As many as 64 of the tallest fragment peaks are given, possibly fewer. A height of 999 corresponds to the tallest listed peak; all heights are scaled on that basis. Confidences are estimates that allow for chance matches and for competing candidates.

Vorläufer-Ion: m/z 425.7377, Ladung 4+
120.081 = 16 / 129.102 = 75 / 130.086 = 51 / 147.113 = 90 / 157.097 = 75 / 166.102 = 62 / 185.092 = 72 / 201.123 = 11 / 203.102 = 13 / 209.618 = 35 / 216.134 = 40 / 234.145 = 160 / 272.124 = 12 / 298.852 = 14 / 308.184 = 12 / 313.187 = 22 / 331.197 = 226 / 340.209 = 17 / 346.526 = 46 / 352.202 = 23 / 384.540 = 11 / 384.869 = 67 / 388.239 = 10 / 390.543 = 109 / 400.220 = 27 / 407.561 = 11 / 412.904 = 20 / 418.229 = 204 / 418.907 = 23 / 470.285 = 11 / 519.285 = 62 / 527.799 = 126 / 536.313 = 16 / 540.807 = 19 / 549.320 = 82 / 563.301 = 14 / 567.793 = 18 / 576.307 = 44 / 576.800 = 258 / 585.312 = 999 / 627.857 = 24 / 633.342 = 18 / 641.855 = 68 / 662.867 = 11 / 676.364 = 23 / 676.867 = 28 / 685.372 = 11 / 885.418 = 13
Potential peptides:
* KRTHRIFDDISPSK, probability 0.99
Elemental formula: C74H122N24O22
Calculated mass: 1698.9166 Da
Share of listed intensity explained: 88%
Cleavages seen: 8 of 13
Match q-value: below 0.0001
Protein: AT-rich interactive domain-containing protein 4A isoform X2 (LOC113504862, A0A7E5WQX1)
Protein positions: 913-926
Neutral mass: 1698.922 Da
Marked peaks:
120.081: Imm-F
129.102: y1-H2O
130.086: y1-NH3
147.113: y1
157.097: y3-H2O++
166.102: y3++
185.092: int(SP)
201.123: int(IS)
209.618: y4++
216.134: y2-H2O
234.145: y2
272.124: int(SPS)
313.187: y3-H2O
331.197: y3
340.209: b5++
352.202: b8+++
388.239: b6-NH3++
390.543: b9+++
400.220: y4-H2O
418.229: y4
470.285: b7++
519.285: b8-NH3++
527.799: b8++
576.307: b9-H2O++
576.800: b9-NH3++
585.312: b9++
633.342: b10-NH3++
641.855: b10++
676.364: b11-H2O++
676.867: b11-H2O++ isotope
685.372: b11++

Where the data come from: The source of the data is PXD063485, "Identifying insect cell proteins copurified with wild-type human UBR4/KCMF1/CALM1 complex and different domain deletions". Taxonomy: Trichoplusia ni. Recorded for this sample: strain: High Five cells; material: purified recombinant human UBR4/KCMF1/CALM1 complex with copurified insect proteins; extract: HisTrap affinity and size-exclusion purification. Digestion was done with trypsin. How were the spectra acquired? On Orbitrap Exploris 480, using HCD.